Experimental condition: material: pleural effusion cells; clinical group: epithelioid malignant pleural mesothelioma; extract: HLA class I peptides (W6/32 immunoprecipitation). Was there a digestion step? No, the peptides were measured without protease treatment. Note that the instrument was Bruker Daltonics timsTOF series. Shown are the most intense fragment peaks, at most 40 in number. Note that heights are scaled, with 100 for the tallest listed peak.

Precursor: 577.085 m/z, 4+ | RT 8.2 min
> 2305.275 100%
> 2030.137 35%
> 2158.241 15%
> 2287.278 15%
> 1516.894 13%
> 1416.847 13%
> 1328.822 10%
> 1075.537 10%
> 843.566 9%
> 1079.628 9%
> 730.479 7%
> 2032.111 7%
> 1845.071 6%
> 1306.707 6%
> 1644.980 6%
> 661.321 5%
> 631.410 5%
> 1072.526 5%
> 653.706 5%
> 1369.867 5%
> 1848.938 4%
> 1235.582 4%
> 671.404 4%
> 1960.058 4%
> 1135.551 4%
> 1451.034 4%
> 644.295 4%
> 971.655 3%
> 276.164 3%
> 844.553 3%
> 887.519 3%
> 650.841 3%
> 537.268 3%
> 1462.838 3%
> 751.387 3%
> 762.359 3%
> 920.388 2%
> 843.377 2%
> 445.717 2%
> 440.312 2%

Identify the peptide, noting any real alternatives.
FKANAEKTSGSNVKIVKVKKE
Est. probability: 99%

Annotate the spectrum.
y5 = 631.410, y6 = 730.479, y7 = 843.566, y8 = 971.655, y12 = 1328.822, y14 = 1516.894, y15 = 1644.980, y16^2 = 887.519, y17 = 1845.071, y18^3 = 653.706, b2 = 276.164, b6 = 661.321, b12 = 1235.582, b19 = 2030.137, b20 = 2158.241, b20^2 = 1079.628, b6-17 = 644.295, parent = 2305.275, int(VKIV) = 440.312

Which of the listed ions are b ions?
b2, b6, b12, b19 and b20.